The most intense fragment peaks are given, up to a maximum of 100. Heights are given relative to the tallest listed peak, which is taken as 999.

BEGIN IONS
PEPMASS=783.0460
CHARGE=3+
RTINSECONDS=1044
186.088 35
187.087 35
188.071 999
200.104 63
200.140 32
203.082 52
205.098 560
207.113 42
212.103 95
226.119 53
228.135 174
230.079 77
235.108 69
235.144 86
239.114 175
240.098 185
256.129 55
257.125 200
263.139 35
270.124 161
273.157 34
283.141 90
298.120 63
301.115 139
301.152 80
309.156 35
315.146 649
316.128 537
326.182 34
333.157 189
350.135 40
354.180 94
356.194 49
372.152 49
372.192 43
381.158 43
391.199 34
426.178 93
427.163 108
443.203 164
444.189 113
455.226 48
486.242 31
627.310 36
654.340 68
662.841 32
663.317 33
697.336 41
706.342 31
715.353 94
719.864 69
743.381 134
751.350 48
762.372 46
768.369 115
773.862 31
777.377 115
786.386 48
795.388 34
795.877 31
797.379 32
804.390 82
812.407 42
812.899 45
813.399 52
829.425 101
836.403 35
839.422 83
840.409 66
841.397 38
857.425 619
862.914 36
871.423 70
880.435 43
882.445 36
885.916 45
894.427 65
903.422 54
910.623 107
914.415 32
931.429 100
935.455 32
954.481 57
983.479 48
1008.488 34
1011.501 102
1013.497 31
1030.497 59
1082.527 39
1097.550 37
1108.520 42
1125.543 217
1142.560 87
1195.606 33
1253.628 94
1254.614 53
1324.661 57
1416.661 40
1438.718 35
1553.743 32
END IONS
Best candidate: AAGTATNRNPGNKANDAYVQQW 0.99
PTMs: none | Molecular formula: C99H151N33O34 | Calculated monoisotopic mass: 2346.1101 Da | Error: +2.6 ppm | Backbone bonds with an ion: 16 of 21 | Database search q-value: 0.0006 | Residues whose order the peaks leave open: A1-G3, T6-R8, V19-Q20
Fragment matches:
m/z 186.088: internal-AN
m/z 187.087: y1-H2O
m/z 200.104: b3
m/z 200.140: internal-KA
m/z 205.098: y1
m/z 207.113: internal-AY-CO
m/z 212.103: internal-NP
m/z 228.135: internal-VQ
m/z 230.079: internal-ND
m/z 235.108: internal-AY
m/z 235.144: internal-YV-CO
m/z 257.125: internal-QQ
m/z 263.139: internal-YV
m/z 273.157: a4
m/z 283.141: b4-H2O
m/z 301.115: internal-AND
m/z 301.152: b4
m/z 315.146: y2-H2O
m/z 316.128: y2-NH3
m/z 333.157: y2
m/z 350.135: internal-DAY
m/z 354.180: b5-H2O
m/z 356.194: internal-VQQ
m/z 372.152: internal-ANDA
m/z 372.192: b5
m/z 391.199: internal-YVQ
m/z 443.203: y3-H2O
m/z 444.189: y3-NH3
m/z 455.226: b6-H2O
m/z 486.242: internal-TNRN
m/z 662.841: b14++
m/z 697.336: y12++
m/z 719.864: b15++
m/z 743.381: b8
m/z 768.369: b16-H2O++
m/z 777.377: b16++
m/z 804.390: b17-NH3++
m/z 812.899: b17++
m/z 813.399: b17++ 13C
m/z 829.425: a9
m/z 839.422: b9-H2O
m/z 857.425: b9
m/z 885.916: b18-NH3++
m/z 894.427: b18++
m/z 935.455: b19-NH3++
m/z 954.481: b10
m/z 1011.501: b11
m/z 1097.550: a12
m/z 1108.520: b12-NH3
m/z 1125.543: b12
m/z 1253.628: b13
m/z 1438.718: b15
m/z 1553.743: b16

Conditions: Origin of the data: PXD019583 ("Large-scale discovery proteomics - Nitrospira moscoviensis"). The sample was prepared from Nitrospira moscoviensis. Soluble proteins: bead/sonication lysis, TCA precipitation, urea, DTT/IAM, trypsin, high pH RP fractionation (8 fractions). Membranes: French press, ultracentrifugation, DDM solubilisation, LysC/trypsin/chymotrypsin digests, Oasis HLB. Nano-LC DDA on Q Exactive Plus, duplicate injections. The digestion used chymotrypsin.